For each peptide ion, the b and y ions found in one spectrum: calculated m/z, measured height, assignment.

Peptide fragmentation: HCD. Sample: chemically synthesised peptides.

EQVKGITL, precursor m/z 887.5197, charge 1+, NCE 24
- 258.108=8 b2
- 357.177=18 b3
- 485.272=8 b4
- 531.350=30 y5
- 542.293=14 b5
- 630.419=15 y6
- 655.377=100 b6
- 756.425=27 b7

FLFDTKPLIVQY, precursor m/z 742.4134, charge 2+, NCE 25
- 182.081=14 y1
- 261.160=83 b2
- 310.140=66 y2
- 408.228=9 b3
- 409.208=25 y3
- 481.771=2 b8++
- 522.292=5 y4
- 523.255=11 b4
- 538.313=7 b9++
- 587.847=12 b10++
- 612.337=2 y10++
- 624.303=15 b5
- 651.876=17 b11++
- 732.429=19 y6
- 752.398=12 b6
- 860.524=10 y7
- 961.572=21 y8
- 962.535=18 b8
- 1075.619=84 b9
- 1076.599=61 y9
- 1174.687=100 b10
- 1223.667=83 y10
- 1302.746=8 b11

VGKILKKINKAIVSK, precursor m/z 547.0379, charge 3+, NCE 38
- 147.113=100 y1
- 157.097=11 b2
- 234.145=61 y2
- 285.192=19 b3
- 333.213=21 y3
- 384.279=6 b7++
- 398.276=35 b4
- 436.782=5 y8++
- 446.297=9 y4
- 500.829=11 y9++
- 511.360=14 b5
- 517.334=20 y5
- 564.877=18 y10++
- 597.408=16 b11++
- 621.419=21 y11++
- 645.429=11 y6
- 653.950=14 b12++
- 677.961=27 y12++
- 759.472=15 y7
- 770.519=16 y14++
- 872.556=17 y8
- 1000.651=16 y9
- 1128.746=6 y10

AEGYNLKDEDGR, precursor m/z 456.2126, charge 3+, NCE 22
- 201.087=14 b2
- 232.140=5 y2
- 473.733=4 y8++
- 555.265=3 y9++
- 583.775=100 y10++
- 591.237=3 y5
- 648.299=18 b6
- 719.332=1 y6

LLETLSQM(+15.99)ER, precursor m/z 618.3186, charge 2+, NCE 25
- 175.119=5 y1
- 227.175=75 b2
- 304.162=6 y2
- 333.647=3 y5++
- 356.218=23 b3
- 390.189=5 y6++
- 440.713=3 y7++
- 451.197=13 y3
- 457.266=21 b4
- 505.235=16 y8++
- 561.777=10 y9++
- 570.350=10 b5
- 579.255=20 y4
- 657.382=2 b6
- 666.288=100 y5
- 779.372=36 y6
- 880.419=60 y7
- 1009.462=84 y8
- 1122.546=6 y9

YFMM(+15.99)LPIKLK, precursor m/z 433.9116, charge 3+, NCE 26
- 147.113=13 y1
- 260.197=11 y2
- 299.718=11 y5++
- 311.139=19 b2
- 388.292=10 y3
- 429.778=16 y7++
- 442.180=10 b3
- 495.298=100 y8++
- 501.376=7 y4
- 568.832=74 y9++
- 589.215=9 b4
- 598.429=86 y5
- 711.513=43 y6
- 858.548=27 y7
- 989.589=2 y8

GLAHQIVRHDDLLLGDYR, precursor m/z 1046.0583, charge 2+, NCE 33
- 171.113=2 b2
- 175.119=25 y1
- 338.182=100 y2
- 379.209=5 b4
- 453.209=3 y3
- 507.267=8 b5
- 510.231=5 y4
- 620.352=6 b6
- 621.821=9 b11++
- 623.315=4 y5
- 678.363=7 b12++
- 719.420=4 b7
- 734.905=5 b13++
- 736.399=2 y6
- 791.447=3 b14++
- 849.483=29 y7
- 875.521=6 b8
- 877.471=5 b16++
- 925.487=4 y15++
- 959.003=2 b17++
- 964.510=18 y8
- 1012.580=2 b9
- 1079.537=3 y9
- 1127.607=21 b10
- 1216.596=9 y10
- 1242.634=37 b11
- 1372.697=2 y11
- 1468.802=2 b13
- 1581.886=2 b14
- 1753.934=41 b16
- 1916.998=3 b17